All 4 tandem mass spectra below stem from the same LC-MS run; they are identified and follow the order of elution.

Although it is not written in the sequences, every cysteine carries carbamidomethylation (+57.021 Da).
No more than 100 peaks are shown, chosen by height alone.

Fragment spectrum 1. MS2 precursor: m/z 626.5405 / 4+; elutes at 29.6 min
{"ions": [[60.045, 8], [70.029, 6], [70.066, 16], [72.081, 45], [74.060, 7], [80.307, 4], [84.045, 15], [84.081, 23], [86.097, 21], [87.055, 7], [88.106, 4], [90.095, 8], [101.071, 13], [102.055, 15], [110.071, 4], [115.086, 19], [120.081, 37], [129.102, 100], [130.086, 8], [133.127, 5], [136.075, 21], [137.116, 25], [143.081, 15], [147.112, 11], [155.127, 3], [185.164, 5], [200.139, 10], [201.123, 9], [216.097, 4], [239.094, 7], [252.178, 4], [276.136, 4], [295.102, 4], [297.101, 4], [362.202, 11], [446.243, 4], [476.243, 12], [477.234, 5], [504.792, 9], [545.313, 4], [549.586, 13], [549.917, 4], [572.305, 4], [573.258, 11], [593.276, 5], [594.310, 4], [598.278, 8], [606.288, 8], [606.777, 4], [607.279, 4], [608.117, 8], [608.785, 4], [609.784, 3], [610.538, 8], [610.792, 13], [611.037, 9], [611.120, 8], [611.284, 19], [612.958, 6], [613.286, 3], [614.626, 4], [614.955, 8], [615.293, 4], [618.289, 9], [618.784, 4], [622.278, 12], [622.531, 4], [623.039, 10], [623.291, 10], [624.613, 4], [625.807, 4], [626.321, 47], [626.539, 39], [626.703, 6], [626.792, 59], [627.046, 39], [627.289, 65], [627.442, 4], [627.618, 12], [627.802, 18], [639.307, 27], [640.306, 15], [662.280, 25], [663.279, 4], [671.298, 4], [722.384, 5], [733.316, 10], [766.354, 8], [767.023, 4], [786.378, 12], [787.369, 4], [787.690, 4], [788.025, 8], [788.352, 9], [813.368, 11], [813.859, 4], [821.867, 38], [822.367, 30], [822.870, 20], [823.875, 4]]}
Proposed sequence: AAM[+15.9949]KEDAKPSKDNEDAFYNSQK
Estimated probability: 99%
Mass error: -0.2 ppm; Source protein: TBC1 domain family member 4 (TBC1D4, O60343); Neutral mass: 2502.133 Da
Fragment annotation: 129.102 y1-H2O, 626.792 parent⁴⁺ isotope, 626.539 parent⁴⁺, 627.046 parent⁴⁺ 2nd isotope, 821.867 y14²⁺, 120.081 imm(F), 822.367 y14²⁺ isotope, 639.307 y5, 662.280 b6, 84.081 imm(K-NH3), 136.075 imm(Y), 822.870 y14²⁺ 2nd isotope, 611.284 parent-CH4SO⁴⁺ 3rd isotope, 115.086 a2, 70.066 imm(P), 143.081 b2, 640.306 y5 isotope, 102.055 imm(E), 84.045 imm(E-H2O), 610.792 parent-CH4SO⁴⁺ isotope, 101.071 imm(Q), 549.586 b15³⁺, 786.378 y6, 622.278 b17³⁺, 476.243 y4, 362.202 y3, 147.112 y1, 573.258 b16³⁺, 733.316 b7, 611.037 parent-CH4SO⁴⁺ 2nd isotope, 598.278 b6-CH4SO, 788.025 y20³⁺ isotope, 614.955 y16³⁺ isotope, 610.538 parent-CH4SO⁴⁺, 130.086 y1-NH3, 766.354 b14²⁺, 60.045 imm(S), 87.055 imm(N), 74.060 y1²⁺, 614.626 y16³⁺, 663.279 b6 isotope, 671.298 internal-PSKDNE, 615.293 y16³⁺ 2nd isotope, 787.690 y20³⁺, 549.917 b15³⁺ isotope

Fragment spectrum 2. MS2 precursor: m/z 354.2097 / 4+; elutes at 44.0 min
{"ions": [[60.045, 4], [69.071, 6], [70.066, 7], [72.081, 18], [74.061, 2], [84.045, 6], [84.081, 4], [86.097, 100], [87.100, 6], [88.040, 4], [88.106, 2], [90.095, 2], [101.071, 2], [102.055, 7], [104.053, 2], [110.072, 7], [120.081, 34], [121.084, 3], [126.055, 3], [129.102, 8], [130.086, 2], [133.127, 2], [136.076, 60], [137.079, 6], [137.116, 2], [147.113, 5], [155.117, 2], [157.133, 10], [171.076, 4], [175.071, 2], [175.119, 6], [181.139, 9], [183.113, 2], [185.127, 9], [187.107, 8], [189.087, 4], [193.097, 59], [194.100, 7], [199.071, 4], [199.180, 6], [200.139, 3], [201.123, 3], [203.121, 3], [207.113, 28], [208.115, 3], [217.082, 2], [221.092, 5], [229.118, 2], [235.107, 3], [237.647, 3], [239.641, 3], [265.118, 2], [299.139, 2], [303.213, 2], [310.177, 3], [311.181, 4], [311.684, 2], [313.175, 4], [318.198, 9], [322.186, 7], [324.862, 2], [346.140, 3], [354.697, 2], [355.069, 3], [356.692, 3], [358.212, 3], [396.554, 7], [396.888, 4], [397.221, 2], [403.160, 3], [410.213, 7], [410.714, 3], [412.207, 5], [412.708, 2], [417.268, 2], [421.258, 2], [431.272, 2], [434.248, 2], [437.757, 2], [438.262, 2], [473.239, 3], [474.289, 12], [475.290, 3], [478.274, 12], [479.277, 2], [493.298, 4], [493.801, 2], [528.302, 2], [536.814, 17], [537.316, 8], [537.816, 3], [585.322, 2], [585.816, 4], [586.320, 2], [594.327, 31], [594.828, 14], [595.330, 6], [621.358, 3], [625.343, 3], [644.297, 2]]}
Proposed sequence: IIDSVRGELQKR
Estimated probability: 99%
Mass error: -0.2 ppm; Source protein: Cytoplasmic dynein 1 heavy chain 1 (DYNC1H1, Q14204); Neutral mass: 1412.810 Da
Fragment annotation: 86.097 imm(L/I), 594.327 y10²⁺, 72.081 imm(V), 536.814 y9²⁺, 594.828 y10²⁺ isotope, 537.316 y9²⁺ isotope, 102.055 imm(E), 396.554 y10³⁺, 595.330 y10²⁺ 2nd isotope, 175.119 y1, 199.180 a2, 84.045 imm(E-H2O), 87.100 imm(L/I) isotope, 493.298 y8²⁺, 396.888 y10³⁺ isotope, 585.816 y10-NH3²⁺, 84.081 imm(K-NH3), 60.045 imm(S), 88.040 imm(D), 358.212 y9³⁺, 537.816 y9²⁺ 2nd isotope, 303.213 y2, 431.272 y3, 101.071 imm(Q), 397.221 y10³⁺ 2nd isotope, 585.322 y10-H2O²⁺, 528.302 b5, 434.248 y11³⁺, 493.801 y8²⁺ isotope, 586.320 y10-NH3²⁺ isotope

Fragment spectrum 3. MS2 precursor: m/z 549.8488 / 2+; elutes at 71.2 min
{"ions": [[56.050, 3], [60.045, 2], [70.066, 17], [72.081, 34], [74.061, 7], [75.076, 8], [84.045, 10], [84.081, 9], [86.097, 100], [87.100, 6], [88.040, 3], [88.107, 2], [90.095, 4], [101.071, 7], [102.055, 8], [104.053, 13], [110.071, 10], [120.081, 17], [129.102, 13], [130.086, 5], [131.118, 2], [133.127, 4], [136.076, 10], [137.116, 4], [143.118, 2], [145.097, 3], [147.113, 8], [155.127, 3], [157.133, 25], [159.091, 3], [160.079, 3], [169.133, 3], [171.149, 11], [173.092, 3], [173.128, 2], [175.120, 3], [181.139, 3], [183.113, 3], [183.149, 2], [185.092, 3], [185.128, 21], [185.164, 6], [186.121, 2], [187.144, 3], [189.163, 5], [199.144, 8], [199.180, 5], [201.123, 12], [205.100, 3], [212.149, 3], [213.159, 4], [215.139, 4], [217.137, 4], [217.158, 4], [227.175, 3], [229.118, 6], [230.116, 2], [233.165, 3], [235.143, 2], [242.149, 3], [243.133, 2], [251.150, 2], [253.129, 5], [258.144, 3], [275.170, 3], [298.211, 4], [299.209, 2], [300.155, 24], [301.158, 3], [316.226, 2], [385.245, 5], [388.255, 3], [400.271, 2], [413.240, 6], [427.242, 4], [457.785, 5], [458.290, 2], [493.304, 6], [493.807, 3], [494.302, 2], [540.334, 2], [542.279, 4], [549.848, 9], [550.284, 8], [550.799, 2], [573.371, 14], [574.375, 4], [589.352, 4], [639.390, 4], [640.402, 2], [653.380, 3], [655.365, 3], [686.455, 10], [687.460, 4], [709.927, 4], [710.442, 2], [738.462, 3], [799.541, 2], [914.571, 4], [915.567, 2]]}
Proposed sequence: LADLLGKIQK
Estimated probability: 99%
Mass error: +2.0 ppm; Source protein: Cytoplasmic dynein 1 heavy chain 1 (DYNC1H1, Q14204); Neutral mass: 1097.683 Da
Fragment annotation: 86.097 imm(L/I), 157.133 a2, 300.155 b3, 185.128 b2, 573.371 y5, 129.102 y1-H2O, 84.045 imm(Q-NH3), 686.455 y6, 84.081 imm(K-NH3), 549.848 parent²⁺, 147.113 y1, 101.071 imm(Q), 413.240 b4, 493.304 y9²⁺, 87.100 imm(L/I) isotope, 385.245 a4, 130.086 y1-NH3, 457.785 y8²⁺, 574.375 y5 isotope, 687.460 y6 isotope, 914.571 y8, 275.170 y2, 258.144 y2-NH3, 388.255 y3, 493.807 y9²⁺ isotope, 301.158 b3 isotope, 88.040 imm(D), 400.271 y7²⁺, 799.541 y7, 458.290 y8²⁺ isotope, 299.209 internal-LGK, 915.567 y8 isotope

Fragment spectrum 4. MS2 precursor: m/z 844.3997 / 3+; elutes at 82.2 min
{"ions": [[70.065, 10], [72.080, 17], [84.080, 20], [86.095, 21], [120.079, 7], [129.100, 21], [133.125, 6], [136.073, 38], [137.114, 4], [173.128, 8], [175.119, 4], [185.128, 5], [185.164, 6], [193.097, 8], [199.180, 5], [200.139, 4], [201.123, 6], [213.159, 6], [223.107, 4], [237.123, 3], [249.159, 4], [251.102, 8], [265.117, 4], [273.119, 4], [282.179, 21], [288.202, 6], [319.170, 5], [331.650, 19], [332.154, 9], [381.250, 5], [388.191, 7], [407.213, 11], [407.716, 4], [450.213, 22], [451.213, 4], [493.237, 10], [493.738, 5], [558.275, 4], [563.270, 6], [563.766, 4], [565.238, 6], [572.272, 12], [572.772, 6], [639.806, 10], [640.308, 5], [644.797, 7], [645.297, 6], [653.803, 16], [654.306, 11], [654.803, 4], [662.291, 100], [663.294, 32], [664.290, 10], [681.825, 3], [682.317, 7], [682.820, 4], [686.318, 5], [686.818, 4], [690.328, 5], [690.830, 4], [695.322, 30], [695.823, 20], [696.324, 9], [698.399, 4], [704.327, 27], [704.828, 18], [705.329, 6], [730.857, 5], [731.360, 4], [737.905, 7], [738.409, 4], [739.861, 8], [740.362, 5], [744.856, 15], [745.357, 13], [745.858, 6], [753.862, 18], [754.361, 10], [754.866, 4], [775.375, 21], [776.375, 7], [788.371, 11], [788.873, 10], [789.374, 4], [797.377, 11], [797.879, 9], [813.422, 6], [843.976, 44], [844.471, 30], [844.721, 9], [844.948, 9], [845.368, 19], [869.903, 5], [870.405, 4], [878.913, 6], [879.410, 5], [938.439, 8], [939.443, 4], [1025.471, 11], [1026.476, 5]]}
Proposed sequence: KANIRDN[+0.9840]GDGTYTVSYLPDMSGR
Estimated probability: 95%
Mass error: +0.6 ppm; Source protein: Filamin-C (FLNC, Q14315); Neutral mass: 2530.177 Da
Fragment annotation: 662.291 y6, 136.073 imm(Y), 663.294 y6 isotope, 695.322 b13-H2O²⁺, 704.327 b13²⁺, 450.213 y4, 86.095 imm(L/I), 775.375 y7, 695.823 b13-H2O²⁺ isotope, 84.080 imm(K-NH3), 331.650 y6²⁺, 704.828 b13²⁺ isotope, 753.862 b14²⁺, 72.080 imm(V), 653.803 b12²⁺, 744.856 b14-H2O²⁺, 745.357 b14-H2O²⁺ isotope, 572.272 b11²⁺, 654.306 b12²⁺ isotope, 797.377 b15²⁺, 407.213 b7²⁺, 788.371 b15-H2O²⁺, 1025.471 y9, 70.065 imm(P), 493.237 b9²⁺, 788.873 b15-H2O²⁺ isotope, 754.361 b14²⁺ isotope, 797.879 b15²⁺ isotope, 332.154 y6²⁺ isotope, 696.324 b13-H2O²⁺ 2nd isotope, 173.128 internal-TV-CO, 938.439 y8, 251.102 internal-SY, 388.191 y7²⁺, 644.797 b12-H2O²⁺, 776.375 y7 isotope, 705.329 b13²⁺ 2nd isotope, 645.297 b12-H2O²⁺ isotope, 563.270 b11-H2O²⁺, 565.238 y5, 813.422 b7, 201.123 internal-TV, 745.858 b14-H2O²⁺ 2nd isotope, 878.913 b16²⁺, 572.772 b11²⁺ isotope, 686.318 y12-NH3²⁺, 493.738 b9²⁺ isotope, 1026.476 y9 isotope, 869.903 b16-H2O²⁺, 319.170 y3, 879.410 b16²⁺ isotope, 686.818 y12-NH3²⁺ isotope, 223.107 internal-SY-CO, 451.213 y4 isotope, 175.119 y1, 754.866 b14²⁺ 2nd isotope, 654.803 b12²⁺ 2nd isotope, 407.716 b7²⁺ isotope, 789.374 b15-H2O²⁺ 2nd isotope, 939.443 y8 isotope, 870.405 b16-H2O²⁺ isotope, 698.399 b6, 265.117 internal-TY, 200.139 b2, 237.123 internal-TY-CO

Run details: The sample under study is from Homo sapiens. Sample conditions: strain: U2OS; material: cells; extract: cytosolic fraction; method: SILAC labelling, Q Exactive. The enzyme used for digestion was trypsin. Fragment ions were generated by HCD.